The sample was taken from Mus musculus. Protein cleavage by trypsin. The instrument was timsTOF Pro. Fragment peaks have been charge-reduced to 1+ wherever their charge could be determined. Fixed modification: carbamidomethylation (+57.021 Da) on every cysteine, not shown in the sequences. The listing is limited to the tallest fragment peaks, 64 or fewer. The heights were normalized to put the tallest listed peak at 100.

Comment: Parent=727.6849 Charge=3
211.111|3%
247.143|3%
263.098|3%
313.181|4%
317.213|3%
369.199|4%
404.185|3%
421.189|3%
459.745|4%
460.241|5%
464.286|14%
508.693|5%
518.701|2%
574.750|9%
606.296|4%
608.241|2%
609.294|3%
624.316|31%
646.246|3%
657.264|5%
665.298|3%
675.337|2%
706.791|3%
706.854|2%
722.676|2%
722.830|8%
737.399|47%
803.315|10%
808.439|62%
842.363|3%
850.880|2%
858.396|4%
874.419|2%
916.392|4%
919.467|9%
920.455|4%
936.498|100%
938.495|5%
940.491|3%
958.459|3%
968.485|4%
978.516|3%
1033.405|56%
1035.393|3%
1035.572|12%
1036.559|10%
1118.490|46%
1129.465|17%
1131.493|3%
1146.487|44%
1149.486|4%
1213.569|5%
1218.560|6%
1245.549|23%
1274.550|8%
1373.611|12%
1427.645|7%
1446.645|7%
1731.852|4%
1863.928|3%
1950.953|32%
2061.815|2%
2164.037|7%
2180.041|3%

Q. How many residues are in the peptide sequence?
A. Length: 19 residues.

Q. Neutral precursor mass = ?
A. A neutral mass of 2180.033 Da follows from (m/z − 1.00728) × 3.

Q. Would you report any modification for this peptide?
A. No, nothing to report.

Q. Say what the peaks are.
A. y3 +LGK at 317.21; y4 +F at 464.29; y5 +C at 624.32; y6 +I at 737.40; y6 2+ at 369.20; y7 +A at 808.44; y8 +Q at 936.50; y9 +V at 1035.57; y16 at 1863.93; y17 +S at 1950.95; b6 at 657.26; b9 +FND at 1033.41; b10 +L at 1146.49; b11 +V at 1245.55; b12 +Q at 1373.61; b13 2+ +A at 722.83; y8-NH3 at 919.47; y8-NH3 2+ at 460.24; b9-NH3 2+ at 508.69; b10-NH3 at 1129.47; b15-NH3 2+ at 850.88; a10 at 1118.49; int. ICF at 421.19

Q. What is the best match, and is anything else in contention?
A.
#1 TESAMHFNDLVQAICFLGK [99%]

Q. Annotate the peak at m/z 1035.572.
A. m/z 1035.572 represents y9, namely the last 9 residues (VQAICFLGK), charge 1+.